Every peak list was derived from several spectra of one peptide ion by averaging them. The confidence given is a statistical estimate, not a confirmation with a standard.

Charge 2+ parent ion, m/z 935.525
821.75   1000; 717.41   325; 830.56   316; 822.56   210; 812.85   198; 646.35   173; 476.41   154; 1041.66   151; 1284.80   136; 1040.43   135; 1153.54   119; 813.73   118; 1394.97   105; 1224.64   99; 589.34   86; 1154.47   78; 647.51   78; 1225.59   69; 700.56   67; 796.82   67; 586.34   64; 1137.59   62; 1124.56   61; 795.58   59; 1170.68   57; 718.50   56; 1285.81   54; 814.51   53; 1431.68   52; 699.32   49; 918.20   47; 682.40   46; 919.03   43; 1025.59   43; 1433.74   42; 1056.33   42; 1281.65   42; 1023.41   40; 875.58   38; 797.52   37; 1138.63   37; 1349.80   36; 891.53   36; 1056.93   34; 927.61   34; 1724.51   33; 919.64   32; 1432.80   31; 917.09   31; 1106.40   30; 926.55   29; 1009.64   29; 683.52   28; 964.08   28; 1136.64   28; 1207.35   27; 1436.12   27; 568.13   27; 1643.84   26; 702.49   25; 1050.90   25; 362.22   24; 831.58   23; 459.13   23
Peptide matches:
  IDPLFNNIIIAGINSQK: 0.99
Monoisotopic mass: 1869.0360 Da; Share of listed intensity explained: 65%; Stretches of unproven order: I1-D2, P3-L4, N7-I8, S15-K17
Peak identities: 362.22 y3 | 476.41 y4 | 589.34 y5 | 646.35 y6 | 717.41 y7 | 830.56 y8 | 1170.68 y11 | 1284.80 y12 | 1431.68 y13 | 821.75 y15^2 | 586.34 b5 | 927.61 b8 | 1040.43 b9 | 1153.54 b10 | 1224.64 b11 | 1281.65 b12 | 1394.97 b13 | 699.32 y7-H2O | 682.40 b6-H2O | 797.52 b7-NH3 | 1136.64 b10-NH3 | 647.51 y6+i | 718.50 y7+i | 831.58 y8+i | 1154.47 b10+i | 1225.59 b11+i | 1285.81 y12+i | 1432.80 y13+i

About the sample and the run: The sample comes from Plasmodium falciparum. Note that fragmentation was by CID. Fragments were measured at unit resolution, so match them within 0.5 m/z.